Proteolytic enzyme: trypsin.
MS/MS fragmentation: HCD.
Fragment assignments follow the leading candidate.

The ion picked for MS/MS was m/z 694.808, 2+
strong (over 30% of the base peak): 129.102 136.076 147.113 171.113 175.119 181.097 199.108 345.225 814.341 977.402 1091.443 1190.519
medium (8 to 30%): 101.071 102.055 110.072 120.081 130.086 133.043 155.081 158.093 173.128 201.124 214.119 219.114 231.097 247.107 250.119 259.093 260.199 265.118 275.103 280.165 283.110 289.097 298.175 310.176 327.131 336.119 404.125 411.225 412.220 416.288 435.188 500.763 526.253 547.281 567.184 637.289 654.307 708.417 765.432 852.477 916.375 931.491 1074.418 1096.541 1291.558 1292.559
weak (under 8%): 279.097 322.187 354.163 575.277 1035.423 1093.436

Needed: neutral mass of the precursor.
The m/z less the proton mass (1.00728), all multiplied by 2, is 1387.601 Da.

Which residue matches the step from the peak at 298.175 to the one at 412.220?
The residue mass of asparagine (N) is 114.043, which matches the gap of 114.045.

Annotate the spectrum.
mz,ion
147.113,y1
310.176,y2
411.225,y3
526.253,y4
654.307,y5
814.341,y6
977.402,y7
1091.443,y8
1190.519,y9
1291.558,y10
199.108,b2
298.175,b3
412.220,b4
575.277,b5
129.102,y1-18
130.086,y1-17
637.289,y5-17
1074.418,y8-17
181.097,b2-18
280.165,b3-18
171.113,a2
173.128,internal TV-28
201.124,internal TV
214.119,internal VN
247.107,internal TY-18
265.118,internal TY
289.097,internal C(+57.02)Q
404.125,internal C(+57.02)QD
567.184,internal YC(+57.02)QD
101.071,imm. Q
133.043,imm. C(cam)
136.076,imm. Y
1292.559,y10 13C

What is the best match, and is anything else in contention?
PTVNYC(+57.02)QDTYK, 90%

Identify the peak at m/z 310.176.
Ion: y2. m/z: 310.176. Corresponds to the last 2 residues (YK), charge 1+.

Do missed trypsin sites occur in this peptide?
None.

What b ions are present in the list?
b2, b3, b4 and b5.